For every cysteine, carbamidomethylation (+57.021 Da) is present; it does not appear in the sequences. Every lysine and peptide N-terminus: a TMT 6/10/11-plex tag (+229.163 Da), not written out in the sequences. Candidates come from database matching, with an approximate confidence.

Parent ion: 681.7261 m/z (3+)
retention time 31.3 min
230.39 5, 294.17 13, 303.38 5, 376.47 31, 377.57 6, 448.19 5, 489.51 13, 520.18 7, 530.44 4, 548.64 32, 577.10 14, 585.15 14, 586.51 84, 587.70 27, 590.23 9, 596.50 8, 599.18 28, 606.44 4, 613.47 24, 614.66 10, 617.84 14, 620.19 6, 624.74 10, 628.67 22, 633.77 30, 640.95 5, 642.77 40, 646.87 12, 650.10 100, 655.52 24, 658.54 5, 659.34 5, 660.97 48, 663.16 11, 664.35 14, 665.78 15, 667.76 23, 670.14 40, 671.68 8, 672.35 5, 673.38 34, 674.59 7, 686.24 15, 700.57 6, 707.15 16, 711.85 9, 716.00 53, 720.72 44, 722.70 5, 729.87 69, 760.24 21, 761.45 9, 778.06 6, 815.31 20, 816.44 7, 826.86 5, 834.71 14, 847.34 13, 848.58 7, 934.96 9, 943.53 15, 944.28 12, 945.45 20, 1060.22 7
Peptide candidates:
* RINPPSSGGTSSSPIK	near certain
Modified residues: only the fixed ones | Mass error: +1.9 ppm | Cleavages seen: 10 of 15 | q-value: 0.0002 | Protein: POU domain, class 2, transcription factor 1 (POU2F1, P14859) | Measured neutral mass: 2042.156 Da
Peak identities: 376.47 -> y1+ | 377.57 -> y1+ M+1 | 489.51 -> y2+ | 520.18 -> b8++ | 548.64 -> b9++ | 586.51 -> y3+ | 587.70 -> y3+ M+1 | 596.50 -> b3-NH3+ | 599.18 -> b10++ | 613.47 -> b3+ | 614.66 -> b3+ M+1 | 642.77 -> b11++ | 655.52 -> y4-H2O+ | 658.54 -> y12-H2O++ | 667.76 -> y12++ | 673.38 -> y4+ | 686.24 -> b12++ | 707.15 -> y13-H2O++ | 716.00 -> y13++ | 720.72 -> b13-H2O++ | 729.87 -> b13++ | 778.06 -> b14++ | 834.71 -> b15++ | 847.34 -> y6+

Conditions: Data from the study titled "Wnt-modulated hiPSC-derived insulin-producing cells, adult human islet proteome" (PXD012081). Species: Homo sapiens. Experimental condition: run type: fraction series; material: hiPSC-derived pancreatic endocrine cells and adult pancreatic islets (mixed in TMT pool); extract: basic pH reversed-phase peptide fraction. The sample was digested using trypsin. Instrument = Orbitrap Fusion; fragmentation = CID. Expect fragment mass errors of up to 0.5 m/z.